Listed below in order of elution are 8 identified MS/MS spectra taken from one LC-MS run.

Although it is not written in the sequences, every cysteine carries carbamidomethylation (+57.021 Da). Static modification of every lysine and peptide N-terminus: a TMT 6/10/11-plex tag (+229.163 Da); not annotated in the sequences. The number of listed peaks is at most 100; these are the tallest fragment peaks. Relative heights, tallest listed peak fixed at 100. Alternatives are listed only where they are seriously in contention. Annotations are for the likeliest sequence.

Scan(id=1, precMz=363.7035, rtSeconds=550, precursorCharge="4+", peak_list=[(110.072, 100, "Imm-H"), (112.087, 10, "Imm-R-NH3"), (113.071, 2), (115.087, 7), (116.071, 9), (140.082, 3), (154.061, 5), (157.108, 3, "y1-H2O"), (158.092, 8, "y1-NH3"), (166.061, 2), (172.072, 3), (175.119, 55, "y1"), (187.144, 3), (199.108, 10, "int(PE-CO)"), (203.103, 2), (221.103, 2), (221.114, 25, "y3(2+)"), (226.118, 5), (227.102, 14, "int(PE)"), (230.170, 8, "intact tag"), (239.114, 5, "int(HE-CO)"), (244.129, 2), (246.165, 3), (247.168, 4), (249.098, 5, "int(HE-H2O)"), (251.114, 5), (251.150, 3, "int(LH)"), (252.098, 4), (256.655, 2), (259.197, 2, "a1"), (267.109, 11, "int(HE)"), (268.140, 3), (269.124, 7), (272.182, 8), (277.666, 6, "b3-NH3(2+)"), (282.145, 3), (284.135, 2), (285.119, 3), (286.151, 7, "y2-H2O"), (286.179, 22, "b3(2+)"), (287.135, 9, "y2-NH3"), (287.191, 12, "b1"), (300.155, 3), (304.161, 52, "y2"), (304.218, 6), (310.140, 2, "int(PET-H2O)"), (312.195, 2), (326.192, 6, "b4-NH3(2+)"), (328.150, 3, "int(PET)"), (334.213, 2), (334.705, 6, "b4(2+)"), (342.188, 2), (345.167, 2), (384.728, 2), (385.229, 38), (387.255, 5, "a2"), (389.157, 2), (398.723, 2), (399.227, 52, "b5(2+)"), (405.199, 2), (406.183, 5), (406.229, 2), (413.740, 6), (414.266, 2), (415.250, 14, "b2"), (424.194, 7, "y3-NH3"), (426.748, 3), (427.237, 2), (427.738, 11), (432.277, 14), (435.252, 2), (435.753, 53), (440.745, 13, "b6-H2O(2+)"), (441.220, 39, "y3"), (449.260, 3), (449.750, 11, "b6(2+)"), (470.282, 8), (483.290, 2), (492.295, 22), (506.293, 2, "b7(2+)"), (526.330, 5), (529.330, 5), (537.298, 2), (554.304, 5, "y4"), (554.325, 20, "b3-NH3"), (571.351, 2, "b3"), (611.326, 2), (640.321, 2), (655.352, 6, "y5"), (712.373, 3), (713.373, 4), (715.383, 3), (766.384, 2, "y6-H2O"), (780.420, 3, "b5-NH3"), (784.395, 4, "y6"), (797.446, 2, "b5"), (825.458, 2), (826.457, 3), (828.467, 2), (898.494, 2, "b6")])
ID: GQRPETLHER
Match probability: 99%
Taxon: Homo sapiens

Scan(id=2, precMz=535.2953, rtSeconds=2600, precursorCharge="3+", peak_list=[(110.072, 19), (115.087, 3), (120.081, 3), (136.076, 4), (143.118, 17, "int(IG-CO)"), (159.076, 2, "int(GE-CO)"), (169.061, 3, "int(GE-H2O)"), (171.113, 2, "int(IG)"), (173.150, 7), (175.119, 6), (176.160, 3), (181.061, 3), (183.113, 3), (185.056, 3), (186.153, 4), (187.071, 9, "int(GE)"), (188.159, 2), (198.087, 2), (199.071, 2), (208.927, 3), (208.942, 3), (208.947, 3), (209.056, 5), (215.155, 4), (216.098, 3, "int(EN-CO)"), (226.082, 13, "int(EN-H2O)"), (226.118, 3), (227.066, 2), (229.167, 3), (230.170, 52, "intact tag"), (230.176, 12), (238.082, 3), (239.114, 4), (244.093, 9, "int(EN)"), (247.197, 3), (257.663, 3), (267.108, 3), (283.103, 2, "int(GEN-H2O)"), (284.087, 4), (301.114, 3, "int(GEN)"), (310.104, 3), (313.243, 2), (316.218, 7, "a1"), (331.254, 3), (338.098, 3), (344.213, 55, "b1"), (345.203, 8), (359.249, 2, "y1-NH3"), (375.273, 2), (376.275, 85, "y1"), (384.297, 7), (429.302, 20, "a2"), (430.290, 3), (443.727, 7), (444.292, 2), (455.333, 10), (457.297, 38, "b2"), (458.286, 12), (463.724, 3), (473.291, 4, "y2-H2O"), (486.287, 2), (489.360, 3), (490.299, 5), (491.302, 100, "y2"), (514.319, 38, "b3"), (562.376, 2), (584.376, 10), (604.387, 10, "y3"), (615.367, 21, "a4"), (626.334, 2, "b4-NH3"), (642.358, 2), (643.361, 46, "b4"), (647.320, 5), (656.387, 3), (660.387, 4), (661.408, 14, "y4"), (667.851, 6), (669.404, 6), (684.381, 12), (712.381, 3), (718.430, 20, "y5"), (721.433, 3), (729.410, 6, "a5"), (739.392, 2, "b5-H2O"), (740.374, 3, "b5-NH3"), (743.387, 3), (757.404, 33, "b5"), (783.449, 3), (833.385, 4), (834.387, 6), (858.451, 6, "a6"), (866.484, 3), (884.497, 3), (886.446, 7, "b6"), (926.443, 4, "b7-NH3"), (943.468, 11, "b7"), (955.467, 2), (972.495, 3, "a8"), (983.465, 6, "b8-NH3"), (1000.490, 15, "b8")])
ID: NIGENEGGIDK
Match probability: 99%
Taxon: Homo sapiens

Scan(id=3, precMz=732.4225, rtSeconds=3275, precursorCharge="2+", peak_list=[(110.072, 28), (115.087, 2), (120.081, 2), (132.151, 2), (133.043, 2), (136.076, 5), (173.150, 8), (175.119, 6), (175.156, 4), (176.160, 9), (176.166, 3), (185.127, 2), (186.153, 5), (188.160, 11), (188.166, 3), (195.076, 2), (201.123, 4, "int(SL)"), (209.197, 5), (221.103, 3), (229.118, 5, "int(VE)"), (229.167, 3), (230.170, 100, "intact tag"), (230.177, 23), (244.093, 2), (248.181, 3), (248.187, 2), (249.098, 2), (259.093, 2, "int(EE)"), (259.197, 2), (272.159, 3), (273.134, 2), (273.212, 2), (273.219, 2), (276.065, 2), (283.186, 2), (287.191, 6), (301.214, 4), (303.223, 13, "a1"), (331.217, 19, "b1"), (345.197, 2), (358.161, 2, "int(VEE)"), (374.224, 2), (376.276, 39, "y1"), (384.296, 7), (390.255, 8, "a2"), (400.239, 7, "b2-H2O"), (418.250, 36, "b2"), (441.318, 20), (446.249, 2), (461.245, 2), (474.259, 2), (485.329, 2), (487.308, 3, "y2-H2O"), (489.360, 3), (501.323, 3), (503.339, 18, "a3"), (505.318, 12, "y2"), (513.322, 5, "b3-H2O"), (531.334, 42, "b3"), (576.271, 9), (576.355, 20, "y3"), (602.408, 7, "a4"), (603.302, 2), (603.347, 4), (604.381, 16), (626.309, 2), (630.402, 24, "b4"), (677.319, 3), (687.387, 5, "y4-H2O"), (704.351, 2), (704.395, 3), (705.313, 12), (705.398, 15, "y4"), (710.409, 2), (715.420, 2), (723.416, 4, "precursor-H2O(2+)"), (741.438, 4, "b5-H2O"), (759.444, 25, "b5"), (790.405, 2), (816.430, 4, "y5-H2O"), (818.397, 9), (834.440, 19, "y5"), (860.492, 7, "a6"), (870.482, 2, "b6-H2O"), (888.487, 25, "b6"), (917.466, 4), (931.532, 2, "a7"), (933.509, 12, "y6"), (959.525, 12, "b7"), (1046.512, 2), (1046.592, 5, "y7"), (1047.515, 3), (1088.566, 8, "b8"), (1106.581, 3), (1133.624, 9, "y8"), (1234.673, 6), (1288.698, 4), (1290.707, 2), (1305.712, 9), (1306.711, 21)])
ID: TSLVEEAEK
Match probability: 99%
Taxon: Homo sapiens

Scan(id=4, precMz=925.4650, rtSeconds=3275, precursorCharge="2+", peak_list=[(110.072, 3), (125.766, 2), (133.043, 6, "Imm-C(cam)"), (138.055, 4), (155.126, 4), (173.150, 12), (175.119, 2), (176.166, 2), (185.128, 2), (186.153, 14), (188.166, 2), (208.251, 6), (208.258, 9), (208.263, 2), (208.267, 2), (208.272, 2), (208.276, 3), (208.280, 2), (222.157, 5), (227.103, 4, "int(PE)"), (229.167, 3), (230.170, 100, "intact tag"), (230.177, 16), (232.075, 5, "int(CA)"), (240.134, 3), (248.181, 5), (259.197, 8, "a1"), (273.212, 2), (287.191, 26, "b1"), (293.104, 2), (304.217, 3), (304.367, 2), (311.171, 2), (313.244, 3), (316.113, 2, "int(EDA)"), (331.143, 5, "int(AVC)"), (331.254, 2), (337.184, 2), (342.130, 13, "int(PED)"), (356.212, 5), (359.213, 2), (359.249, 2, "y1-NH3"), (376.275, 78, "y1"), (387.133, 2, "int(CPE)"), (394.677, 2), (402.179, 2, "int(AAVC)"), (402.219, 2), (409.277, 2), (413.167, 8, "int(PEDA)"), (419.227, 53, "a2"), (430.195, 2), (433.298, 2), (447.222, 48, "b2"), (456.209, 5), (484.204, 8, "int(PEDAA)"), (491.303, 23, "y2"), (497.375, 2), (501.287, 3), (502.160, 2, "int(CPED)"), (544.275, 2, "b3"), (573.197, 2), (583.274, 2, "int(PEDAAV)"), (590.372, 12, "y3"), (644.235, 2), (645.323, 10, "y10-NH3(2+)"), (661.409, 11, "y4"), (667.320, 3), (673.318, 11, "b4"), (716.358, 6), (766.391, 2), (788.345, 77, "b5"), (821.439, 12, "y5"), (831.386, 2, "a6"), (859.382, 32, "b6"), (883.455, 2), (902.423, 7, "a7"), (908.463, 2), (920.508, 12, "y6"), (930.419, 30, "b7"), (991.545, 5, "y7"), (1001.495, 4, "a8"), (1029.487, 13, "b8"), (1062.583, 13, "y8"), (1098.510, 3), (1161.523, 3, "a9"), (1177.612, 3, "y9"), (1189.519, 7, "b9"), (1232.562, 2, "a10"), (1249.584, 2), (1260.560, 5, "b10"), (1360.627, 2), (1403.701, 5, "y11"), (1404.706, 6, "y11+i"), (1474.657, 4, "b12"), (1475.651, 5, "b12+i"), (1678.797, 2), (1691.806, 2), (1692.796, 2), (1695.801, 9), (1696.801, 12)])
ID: GCPEDAAVCAVDK
Match probability: 99%
Taxon: Homo sapiens

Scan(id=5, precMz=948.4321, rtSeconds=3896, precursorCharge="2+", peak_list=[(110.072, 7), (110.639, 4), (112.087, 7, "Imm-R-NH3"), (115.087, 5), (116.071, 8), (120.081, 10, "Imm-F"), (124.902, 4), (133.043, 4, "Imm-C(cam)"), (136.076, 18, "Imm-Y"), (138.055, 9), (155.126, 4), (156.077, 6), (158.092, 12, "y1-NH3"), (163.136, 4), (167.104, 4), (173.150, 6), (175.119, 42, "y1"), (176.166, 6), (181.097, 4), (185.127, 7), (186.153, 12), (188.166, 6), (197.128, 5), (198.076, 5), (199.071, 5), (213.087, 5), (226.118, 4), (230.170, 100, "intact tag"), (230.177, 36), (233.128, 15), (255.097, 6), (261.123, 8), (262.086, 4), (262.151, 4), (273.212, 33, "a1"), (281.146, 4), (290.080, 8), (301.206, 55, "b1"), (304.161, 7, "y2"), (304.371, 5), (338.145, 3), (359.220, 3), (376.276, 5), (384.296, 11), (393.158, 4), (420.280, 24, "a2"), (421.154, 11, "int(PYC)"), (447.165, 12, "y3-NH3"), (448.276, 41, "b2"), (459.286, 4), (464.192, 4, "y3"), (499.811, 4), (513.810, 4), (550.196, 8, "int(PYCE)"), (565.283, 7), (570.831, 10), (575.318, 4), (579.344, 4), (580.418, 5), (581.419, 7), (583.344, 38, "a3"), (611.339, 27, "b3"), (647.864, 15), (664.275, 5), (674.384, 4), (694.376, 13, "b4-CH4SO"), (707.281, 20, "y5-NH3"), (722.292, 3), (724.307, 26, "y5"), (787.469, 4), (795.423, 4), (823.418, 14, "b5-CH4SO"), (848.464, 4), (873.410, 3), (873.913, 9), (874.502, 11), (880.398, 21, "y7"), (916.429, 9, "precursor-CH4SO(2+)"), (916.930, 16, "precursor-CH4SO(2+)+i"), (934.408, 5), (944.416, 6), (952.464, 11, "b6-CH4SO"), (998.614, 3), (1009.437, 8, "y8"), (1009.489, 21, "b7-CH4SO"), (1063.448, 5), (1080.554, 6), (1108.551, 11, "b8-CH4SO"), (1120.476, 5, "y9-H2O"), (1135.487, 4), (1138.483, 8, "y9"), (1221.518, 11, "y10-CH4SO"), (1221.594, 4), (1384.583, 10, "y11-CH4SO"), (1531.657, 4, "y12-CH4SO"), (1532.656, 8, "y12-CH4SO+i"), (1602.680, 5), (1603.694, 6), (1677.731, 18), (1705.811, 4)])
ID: AFYM[Oxidation]EEGVPYCER
Match probability: 99%
Taxon: Homo sapiens

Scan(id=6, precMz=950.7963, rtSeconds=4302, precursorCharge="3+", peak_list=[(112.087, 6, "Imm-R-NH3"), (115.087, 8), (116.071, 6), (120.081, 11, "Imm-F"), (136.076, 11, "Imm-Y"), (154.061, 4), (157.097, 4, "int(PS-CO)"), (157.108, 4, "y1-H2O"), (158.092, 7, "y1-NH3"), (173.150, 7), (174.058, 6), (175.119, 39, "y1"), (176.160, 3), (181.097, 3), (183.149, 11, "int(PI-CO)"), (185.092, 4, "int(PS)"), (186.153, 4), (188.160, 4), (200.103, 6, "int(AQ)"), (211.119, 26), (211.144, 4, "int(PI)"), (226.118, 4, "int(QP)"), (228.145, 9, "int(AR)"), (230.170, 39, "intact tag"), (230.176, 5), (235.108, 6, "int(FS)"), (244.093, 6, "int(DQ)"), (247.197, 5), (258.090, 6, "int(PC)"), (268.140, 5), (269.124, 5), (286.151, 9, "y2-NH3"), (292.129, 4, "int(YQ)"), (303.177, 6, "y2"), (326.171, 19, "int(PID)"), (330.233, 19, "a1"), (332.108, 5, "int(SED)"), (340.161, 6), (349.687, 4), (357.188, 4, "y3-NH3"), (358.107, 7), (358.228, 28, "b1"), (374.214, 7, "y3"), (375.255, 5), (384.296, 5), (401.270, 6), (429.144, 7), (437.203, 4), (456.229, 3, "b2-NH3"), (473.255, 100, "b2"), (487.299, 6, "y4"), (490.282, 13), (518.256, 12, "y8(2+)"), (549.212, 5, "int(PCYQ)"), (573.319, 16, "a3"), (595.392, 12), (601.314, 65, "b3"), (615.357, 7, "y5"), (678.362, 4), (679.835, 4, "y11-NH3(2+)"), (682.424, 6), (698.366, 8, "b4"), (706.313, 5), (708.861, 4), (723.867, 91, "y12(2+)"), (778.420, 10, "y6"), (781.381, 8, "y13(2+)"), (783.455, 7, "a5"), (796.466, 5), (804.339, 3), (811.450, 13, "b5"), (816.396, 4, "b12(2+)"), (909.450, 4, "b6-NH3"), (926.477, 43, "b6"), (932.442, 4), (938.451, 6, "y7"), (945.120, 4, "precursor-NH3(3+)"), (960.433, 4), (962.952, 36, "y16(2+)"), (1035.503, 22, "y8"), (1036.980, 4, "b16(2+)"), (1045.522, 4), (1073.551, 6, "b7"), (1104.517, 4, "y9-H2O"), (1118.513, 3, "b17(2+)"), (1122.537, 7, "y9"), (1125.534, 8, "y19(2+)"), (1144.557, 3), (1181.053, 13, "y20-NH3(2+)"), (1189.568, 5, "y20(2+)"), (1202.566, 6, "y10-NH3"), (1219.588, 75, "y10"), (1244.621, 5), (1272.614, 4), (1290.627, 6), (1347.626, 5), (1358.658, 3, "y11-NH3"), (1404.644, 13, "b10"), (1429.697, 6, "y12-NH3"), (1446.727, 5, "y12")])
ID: QDQPIDFSEDARPSPCYQLAQR
Match probability: 99%
Taxon: Homo sapiens

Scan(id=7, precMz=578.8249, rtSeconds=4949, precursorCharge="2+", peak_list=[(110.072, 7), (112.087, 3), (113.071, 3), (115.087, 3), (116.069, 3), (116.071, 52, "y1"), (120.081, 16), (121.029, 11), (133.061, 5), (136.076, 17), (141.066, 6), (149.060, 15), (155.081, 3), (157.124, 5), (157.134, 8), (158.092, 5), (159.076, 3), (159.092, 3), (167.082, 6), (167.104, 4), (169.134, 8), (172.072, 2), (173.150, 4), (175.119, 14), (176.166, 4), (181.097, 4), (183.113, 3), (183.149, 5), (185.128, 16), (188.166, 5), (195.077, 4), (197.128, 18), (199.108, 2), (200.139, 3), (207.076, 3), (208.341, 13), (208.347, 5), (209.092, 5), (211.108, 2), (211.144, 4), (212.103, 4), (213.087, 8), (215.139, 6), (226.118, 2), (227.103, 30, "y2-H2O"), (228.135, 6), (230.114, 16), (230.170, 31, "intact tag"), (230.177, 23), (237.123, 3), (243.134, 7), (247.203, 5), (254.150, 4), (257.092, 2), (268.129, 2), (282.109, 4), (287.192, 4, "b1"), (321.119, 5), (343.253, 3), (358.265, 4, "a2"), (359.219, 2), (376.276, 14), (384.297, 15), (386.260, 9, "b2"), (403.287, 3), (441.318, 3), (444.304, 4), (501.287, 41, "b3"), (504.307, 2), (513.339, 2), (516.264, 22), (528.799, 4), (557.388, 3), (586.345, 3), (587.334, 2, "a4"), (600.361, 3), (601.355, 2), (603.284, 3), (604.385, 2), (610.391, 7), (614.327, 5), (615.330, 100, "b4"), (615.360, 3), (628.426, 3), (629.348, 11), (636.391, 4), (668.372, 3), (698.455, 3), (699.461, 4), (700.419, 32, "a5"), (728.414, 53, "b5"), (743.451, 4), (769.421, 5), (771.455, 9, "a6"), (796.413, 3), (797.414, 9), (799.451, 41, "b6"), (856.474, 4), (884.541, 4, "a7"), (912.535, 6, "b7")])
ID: GVDNLALEP
Match probability: 99%
Taxon: Homo sapiens

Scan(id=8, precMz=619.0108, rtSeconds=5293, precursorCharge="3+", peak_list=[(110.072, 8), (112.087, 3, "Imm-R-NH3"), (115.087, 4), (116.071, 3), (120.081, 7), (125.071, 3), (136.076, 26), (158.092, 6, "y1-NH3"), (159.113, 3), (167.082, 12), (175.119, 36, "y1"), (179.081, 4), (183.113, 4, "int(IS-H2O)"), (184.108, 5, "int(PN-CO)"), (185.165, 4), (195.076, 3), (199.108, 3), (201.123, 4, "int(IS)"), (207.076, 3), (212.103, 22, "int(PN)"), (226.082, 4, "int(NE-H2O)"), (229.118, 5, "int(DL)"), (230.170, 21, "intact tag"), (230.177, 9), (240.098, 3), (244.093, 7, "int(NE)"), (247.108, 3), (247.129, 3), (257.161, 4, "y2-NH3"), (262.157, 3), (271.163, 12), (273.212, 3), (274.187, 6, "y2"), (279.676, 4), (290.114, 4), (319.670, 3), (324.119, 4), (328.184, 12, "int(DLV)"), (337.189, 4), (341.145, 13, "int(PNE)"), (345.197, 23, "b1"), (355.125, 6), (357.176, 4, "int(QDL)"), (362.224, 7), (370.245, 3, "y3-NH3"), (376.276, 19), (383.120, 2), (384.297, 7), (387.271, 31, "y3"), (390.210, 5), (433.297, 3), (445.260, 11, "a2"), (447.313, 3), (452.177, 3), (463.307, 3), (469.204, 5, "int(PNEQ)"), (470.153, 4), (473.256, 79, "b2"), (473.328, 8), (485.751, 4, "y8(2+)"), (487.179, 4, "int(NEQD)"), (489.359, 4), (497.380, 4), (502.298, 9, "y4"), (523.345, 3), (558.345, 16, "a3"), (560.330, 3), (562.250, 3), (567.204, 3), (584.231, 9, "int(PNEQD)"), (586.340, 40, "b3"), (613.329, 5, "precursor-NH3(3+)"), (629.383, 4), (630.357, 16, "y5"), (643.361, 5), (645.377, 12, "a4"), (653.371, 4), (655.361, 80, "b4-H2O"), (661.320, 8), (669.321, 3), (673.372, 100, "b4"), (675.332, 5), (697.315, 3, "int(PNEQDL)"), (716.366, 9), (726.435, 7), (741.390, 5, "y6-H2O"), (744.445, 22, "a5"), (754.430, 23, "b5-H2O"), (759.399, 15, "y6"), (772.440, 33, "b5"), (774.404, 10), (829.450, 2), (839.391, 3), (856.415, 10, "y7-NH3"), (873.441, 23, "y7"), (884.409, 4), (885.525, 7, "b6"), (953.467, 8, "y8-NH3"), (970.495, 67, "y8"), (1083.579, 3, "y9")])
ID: DQISVLPNEQDLVR
Match probability: 99%
Taxon: Homo sapiens

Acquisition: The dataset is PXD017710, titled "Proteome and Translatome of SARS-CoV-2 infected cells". The sample analysed here came from Homo sapiens. Experimental condition: run type: fraction series; material: cells; fraction: 2. Digest: trypsin. The instrument was Q Exactive HF, and the fragmentation method was HCD.